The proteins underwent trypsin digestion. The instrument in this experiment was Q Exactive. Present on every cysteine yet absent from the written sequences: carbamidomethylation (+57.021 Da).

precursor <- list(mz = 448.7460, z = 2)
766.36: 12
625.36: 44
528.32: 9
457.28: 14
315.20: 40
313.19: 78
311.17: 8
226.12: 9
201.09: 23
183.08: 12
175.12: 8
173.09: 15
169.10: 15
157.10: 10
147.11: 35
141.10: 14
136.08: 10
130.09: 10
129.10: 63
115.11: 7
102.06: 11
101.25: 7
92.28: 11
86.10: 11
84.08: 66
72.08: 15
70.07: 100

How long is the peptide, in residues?
The peptide has 10 residues.

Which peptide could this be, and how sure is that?
EAAPAAAPAK (secure, 99%)

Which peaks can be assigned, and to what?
{"70.07": "immonium P", "84.08": "immonium K-NH3", "102.06": "a1", "129.10": "y1-H2O", "130.09": "y1-NH3", "141.10": "int AP-CO", "147.11": "y1", "169.10": "int AP", "173.09": "a2", "183.08": "b2-H2O", "201.09": "b2", "311.17": "int AAPA", "313.19": "y7++", "315.20": "y3", "457.28": "y5", "528.32": "y6", "625.36": "y7"}

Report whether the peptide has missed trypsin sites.
No.

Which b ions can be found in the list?
b2.

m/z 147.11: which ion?
The signal at m/z 147.11 corresponds to y1, namely the last residue (K), charge 1+.

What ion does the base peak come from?
mz=70.07; ion=immonium P; description=the immonium ion of proline